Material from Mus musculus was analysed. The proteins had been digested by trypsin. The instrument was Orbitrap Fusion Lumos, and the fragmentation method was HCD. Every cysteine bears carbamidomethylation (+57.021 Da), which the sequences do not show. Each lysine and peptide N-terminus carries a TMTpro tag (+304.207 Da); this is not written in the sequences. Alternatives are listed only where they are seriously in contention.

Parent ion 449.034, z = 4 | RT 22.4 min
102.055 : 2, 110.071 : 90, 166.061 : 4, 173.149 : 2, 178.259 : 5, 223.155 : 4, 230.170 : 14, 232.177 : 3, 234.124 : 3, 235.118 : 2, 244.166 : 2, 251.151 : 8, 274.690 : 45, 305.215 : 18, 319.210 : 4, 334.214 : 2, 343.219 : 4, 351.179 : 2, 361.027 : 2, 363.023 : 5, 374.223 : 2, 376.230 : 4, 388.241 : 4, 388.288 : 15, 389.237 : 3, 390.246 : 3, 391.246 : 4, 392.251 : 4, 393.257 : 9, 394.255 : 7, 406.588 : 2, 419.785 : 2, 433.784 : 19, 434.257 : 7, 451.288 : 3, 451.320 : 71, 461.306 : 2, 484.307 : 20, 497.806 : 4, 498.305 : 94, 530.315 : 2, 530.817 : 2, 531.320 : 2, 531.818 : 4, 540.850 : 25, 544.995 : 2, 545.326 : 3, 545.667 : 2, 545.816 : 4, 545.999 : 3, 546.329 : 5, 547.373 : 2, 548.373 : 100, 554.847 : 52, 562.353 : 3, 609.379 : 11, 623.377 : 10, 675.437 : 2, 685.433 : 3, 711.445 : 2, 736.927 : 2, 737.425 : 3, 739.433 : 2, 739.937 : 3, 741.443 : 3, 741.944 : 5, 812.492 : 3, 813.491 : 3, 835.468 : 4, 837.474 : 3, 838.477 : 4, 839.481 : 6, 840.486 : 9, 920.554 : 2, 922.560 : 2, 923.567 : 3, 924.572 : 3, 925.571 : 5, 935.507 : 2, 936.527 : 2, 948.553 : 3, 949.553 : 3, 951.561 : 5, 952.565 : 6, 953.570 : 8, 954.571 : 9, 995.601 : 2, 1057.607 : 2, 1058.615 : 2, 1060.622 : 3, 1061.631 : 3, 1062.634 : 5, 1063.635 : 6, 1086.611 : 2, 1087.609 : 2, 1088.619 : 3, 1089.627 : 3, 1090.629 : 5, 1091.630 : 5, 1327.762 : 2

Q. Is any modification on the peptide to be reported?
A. No, none.

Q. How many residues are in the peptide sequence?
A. The peptide has 7 residues.

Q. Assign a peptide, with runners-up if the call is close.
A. EKELHPK (99%)

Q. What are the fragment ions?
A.
102.055,imm E
110.071,imm H
223.155,int(LH-CO)
235.118,int(HP)
251.151,int(LH)
274.690,y2++
305.215,whole tag
343.219,y3++
391.246,y4-NH3++
433.784,b2++
434.257,b1
451.320,y1
498.305,b3++
546.329,b4-NH3++
548.373,y2
554.847,b4++
562.353,int(KE)
623.377,b5++
675.437,int(KEL)
685.433,y3
812.492,int(KELH)
813.491,int(KELH) isotope
995.601,b3

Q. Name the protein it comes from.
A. NADH dehydrogenase [ubiquinone] flavoprotein 3, mitochondrial (Ndufv3, Q8BK30), residues 45 to 51.

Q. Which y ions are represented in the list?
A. y1, y2 and y3.

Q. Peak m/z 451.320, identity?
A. Peak at m/z 451.320, assigned y1: the last residue (K), charge 1+.